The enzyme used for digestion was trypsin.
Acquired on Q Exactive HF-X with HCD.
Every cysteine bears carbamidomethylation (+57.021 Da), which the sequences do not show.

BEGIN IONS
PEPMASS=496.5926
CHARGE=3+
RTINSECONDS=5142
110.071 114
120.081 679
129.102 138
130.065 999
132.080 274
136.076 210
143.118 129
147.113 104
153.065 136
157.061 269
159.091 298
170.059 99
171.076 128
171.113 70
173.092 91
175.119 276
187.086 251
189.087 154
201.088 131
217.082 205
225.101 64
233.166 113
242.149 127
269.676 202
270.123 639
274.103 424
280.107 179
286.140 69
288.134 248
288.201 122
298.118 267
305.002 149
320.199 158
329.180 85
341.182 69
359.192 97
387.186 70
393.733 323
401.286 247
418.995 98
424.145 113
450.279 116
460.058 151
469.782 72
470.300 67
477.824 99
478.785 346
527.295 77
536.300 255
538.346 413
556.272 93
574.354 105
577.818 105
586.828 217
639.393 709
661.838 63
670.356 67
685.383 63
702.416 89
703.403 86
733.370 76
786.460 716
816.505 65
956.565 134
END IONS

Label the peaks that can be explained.
110.071 imm(H), 120.081 imm(F), 143.118 int. GL-CO, 159.091 imm(W), 171.113 int. GL, 175.119 y1, 189.087 int. TD-CO, 217.082 int. TD, 269.676 y4++, 274.103 int. TDG, 286.140 int. DGL, 288.134 a2, 288.201 y2, 298.118 b2-H2O, 320.199 y5++, 387.186 int. TDGL, 393.733 y6++, 401.286 y3, 450.279 y7++, 469.782 y8-H2O++, 478.785 y8++, 527.295 y9-H2O++, 536.300 y9++, 538.346 y4, 577.818 y10-H2O++, 586.828 y10++, 639.393 y5, 786.460 y6, 956.565 y8

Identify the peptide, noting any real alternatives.
EWTDGLFTHLLR (0.99)

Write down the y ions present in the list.
y1, y2, y3, y4, y5, y6, y7, y8, y9 and y10.